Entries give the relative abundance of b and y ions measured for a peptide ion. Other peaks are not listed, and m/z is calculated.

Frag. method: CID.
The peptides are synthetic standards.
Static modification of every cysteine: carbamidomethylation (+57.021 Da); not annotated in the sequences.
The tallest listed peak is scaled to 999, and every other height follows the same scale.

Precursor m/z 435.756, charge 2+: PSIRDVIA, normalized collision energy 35
185.092,50 "b2"
203.139,90 "y2"
227.642,40 "b4^2"
285.156,70 "b5^2"
302.207,20 "y3"
334.690,490 "b6^2"
391.232,999 "b7^2"
417.234,30 "y4"
454.277,40 "b4"
569.304,80 "b5"
573.336,30 "y5"
668.373,619 "b6"
686.420,60 "y6"
773.452,50 "y7"
781.457,140 "b7"

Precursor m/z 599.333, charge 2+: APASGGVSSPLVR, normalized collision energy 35
175.119,30 "y1"
240.134,100 "b3"
327.166,100 "b4"
384.188,60 "b5"
387.271,10 "y3"
436.253,20 "y9^2"
441.209,60 "b6"
484.324,190 "y4"
515.288,30 "y11^2"
540.278,380 "b7"
563.814,709 "y12^2"
571.356,370 "y5"
627.310,80 "b8"
658.388,999 "y6"
714.342,40 "b9"
757.457,180 "y7"
814.478,360 "y8"
871.500,480 "y9"
924.479,20 "b11"
958.532,450 "y10"
1023.547,60 "b12"
1029.569,330 "y11"

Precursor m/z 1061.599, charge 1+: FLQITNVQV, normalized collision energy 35
389.218,30 "b3"
502.302,30 "b4"
560.304,60 "y5"
603.350,40 "b5"
673.388,30 "y6"
717.393,70 "b6"
801.446,50 "y7"
816.461,999 "b7"
944.520,340 "b8"

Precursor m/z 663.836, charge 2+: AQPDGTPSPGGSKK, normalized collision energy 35
200.103,20 "b2"
412.183,10 "b4"
458.248,30 "y10^2"
564.288,999 "y12^2"
570.252,30 "b6"
573.336,20 "y6"
757.420,100 "y8"
915.489,70 "y10"
1127.569,240 "y12"

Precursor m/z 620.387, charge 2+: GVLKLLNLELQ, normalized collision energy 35
260.160,420 "y2"
270.181,70 "b3"
389.203,340 "y3"
398.276,100 "b4"
426.289,30 "b8^2"
485.800,30 "y8^2"
490.811,190 "b9^2"
502.287,460 "y4"
511.360,250 "b5"
542.342,150 "y9^2"
547.353,340 "b10^2"
591.876,120 "y10^2"
624.444,160 "b6"
729.414,110 "y6"
738.487,649 "b7"
842.498,140 "y7"
851.571,999 "b8"
970.593,80 "y8"
980.614,879 "b9"
1083.677,60 "y9"
1093.698,979 "b10"

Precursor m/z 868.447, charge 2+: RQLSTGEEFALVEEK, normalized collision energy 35
276.155,118 "y2"
285.167,39 "b2"
386.701,39 "b7^2"
398.251,59 "b3"
405.198,137 "y3"
451.222,20 "b8^2"
482.753,20 "y8^2"
485.283,59 "b4"
504.266,294 "y4"
524.757,78 "b9^2"
547.274,59 "y9^2"
560.275,215 "b10^2"
575.785,39 "y10^2"
586.331,59 "b5"
616.817,196 "b11^2"
617.350,157 "y5"
626.309,39 "y11^2"
643.352,39 "b6"
666.351,215 "b12^2"
669.825,59 "y12^2"
688.388,118 "y6"
726.367,59 "y13^2"
730.873,196 "b13^2"
772.395,176 "b7"
790.396,78 "y14^2"
795.394,98 "b14^2"
835.456,999 "y7"
901.437,313 "b8"
964.499,118 "y8"
1048.506,215 "b9"
1093.541,294 "y9"
1119.543,509 "b10"
1150.563,39 "y10"
1232.627,666 "b11"
1331.695,725 "b12"
1338.642,39 "y12"
1451.726,39 "y13"
1460.738,588 "b13"
1579.785,59 "y14"
1589.781,176 "b14"

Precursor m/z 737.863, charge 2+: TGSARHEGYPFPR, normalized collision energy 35
246.108,12 "b3"
272.172,156 "y2"
305.656,12 "b6^2"
317.146,36 "b4"
368.692,24 "y6^2"
398.688,36 "b8^2"
419.240,60 "y3"
433.214,24 "y7^2"
473.247,470 "b5"
480.220,120 "b9^2"
501.743,96 "y8^2"
516.293,602 "y4"
528.747,120 "b10^2"
579.794,120 "y9^2"
602.281,277 "b11^2"
610.306,409 "b6"
615.312,229 "y10^2"
650.807,96 "b12^2"
658.828,229 "y11^2"
679.356,253 "y5"
687.339,108 "y12^2"
739.348,24 "b7"
796.370,120 "b8"
865.420,253 "y7"
959.433,614 "b9"
1002.479,999 "y8"
1056.486,48 "b10"
1158.580,12 "y9"
1203.554,554 "b11"
1229.617,24 "y10"
1300.607,72 "b12"

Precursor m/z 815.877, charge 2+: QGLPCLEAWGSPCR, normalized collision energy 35
299.171,120 "b3"
396.224,40 "b4"
417.190,10 "y7^2"
432.202,210 "y3"
519.234,150 "y4"
538.253,20 "y9^2"
556.255,40 "b5"
576.256,370 "y5"
666.795,999 "y11^2"
669.339,140 "b6"
723.337,160 "y12^2"
751.848,320 "y13^2"
762.335,290 "y6"
798.381,480 "b7"
833.372,210 "y7"
869.419,40 "b8"
962.415,160 "y8"
1055.498,100 "b9"
1075.499,110 "y9"
1112.519,60 "b10"
1199.551,60 "b11"
1235.530,20 "y10"
1332.582,579 "y11"
1456.635,20 "b13"
1502.688,60 "y13"

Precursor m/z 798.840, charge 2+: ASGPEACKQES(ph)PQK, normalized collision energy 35
275.171,60 "y2"
313.151,10 "b4"
372.224,609 "y3"
442.193,110 "b5"
513.230,80 "b6"
529.732,40 "b10^2"
539.223,370 "y4"
578.247,50 "y9^2"
613.231,50 "b11^2"
642.768,549 "y10^2"
661.758,150 "b12^2"
668.265,220 "y5"
673.261,130 "b7"
691.294,290 "y11^2"
719.805,999 "y12^2"
725.787,180 "b13^2"
763.321,200 "y13^2"
801.356,10 "b8"
924.419,130 "y7"
929.415,200 "b9"
1058.457,729 "b10"
1084.449,160 "y8"
1155.486,290 "y9"
1225.455,80 "b11"
1284.529,40 "y10"
1322.508,10 "b12"
1381.582,10 "y11"
1450.567,50 "b13"

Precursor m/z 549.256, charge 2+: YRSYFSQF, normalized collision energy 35
166.086,222 "y1"
294.145,111 "y2"
402.687,333 "b6^2"
466.717,999 "b7^2"
467.725,444 "y7^2"
528.245,222 "y4"
717.336,111 "b5"
932.426,222 "b7"